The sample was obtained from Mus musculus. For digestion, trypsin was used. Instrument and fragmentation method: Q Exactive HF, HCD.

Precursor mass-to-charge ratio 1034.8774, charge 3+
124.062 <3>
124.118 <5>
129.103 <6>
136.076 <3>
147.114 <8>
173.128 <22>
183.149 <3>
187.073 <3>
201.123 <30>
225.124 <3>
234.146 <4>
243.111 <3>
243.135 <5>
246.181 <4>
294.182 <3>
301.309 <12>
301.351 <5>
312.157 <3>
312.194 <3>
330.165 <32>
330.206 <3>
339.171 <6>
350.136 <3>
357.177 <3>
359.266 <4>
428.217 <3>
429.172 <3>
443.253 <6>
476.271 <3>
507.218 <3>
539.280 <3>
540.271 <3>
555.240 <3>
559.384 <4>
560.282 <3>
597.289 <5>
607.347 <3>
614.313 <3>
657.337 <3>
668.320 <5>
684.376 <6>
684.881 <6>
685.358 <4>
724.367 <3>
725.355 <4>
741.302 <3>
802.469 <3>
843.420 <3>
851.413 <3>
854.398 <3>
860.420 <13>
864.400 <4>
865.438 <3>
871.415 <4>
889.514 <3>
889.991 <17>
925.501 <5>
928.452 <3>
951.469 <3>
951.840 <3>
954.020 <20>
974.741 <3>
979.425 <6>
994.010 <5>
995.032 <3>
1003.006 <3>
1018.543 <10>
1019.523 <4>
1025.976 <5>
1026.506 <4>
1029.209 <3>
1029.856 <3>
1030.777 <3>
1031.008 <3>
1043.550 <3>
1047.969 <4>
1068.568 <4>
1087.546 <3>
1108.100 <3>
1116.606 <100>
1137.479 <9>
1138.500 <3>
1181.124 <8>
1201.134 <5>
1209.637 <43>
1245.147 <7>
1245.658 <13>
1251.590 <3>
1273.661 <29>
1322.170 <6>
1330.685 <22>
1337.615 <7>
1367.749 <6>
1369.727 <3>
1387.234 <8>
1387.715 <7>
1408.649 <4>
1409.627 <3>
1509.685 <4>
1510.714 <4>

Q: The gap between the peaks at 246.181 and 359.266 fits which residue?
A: The peaks are 113.085 apart, matching leucine or isoleucine (L/I) with residue mass 113.084.

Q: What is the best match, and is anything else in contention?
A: SLELNGAGEPVEGAPRASPGPGGLSGGESLLVK (prob. 99%)

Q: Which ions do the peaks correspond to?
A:
129.103 y_1-H2O
147.114 y_1
173.128 a_2
187.073 int(GE)
201.123 b_2
225.124 int(LE-H2O)
243.111 int(NGA)
243.135 int(LE)
246.181 y_2
312.157 b_3-H2O
330.165 b_3
357.177 int(ELN)
359.266 y_3
443.253 b_4
539.280 b_5-H2O
540.271 b_5-NH3
559.384 y_5
597.289 b_6-NH3
607.347 y_13++
614.313 b_6
668.320 b_7-NH3
684.376 y_15++
684.881 y_15++ isotope
685.358 b_7
724.367 b_8-H2O
725.355 b_8-NH3
802.469 y_8
843.420 a_9
854.398 b_9-NH3
871.415 b_9
889.514 y_9
889.991 y_19++
925.501 y_20++
954.020 y_21++
994.010 b_21++
1018.543 y_22++
1029.209 precursor-NH3+++
1108.100 y_24-NH3++
1116.606 y_12
1181.124 y_25++
1201.134 y_26-NH3++
1209.637 y_26++
1245.147 y_27++
1245.658 y_27++ isotope
1273.661 y_28++
1322.170 y_29-NH3++
1330.685 y_29++
1367.749 y_15
1387.234 y_30++

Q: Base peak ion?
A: The m/z 1116.606 peak is y_12, meaning the last 12 residues (GGLSGGESLLVK), charge 1+.

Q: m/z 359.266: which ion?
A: Ion: y_3. m/z: 359.266. Corresponds to the last 3 residues (LVK), charge 1+.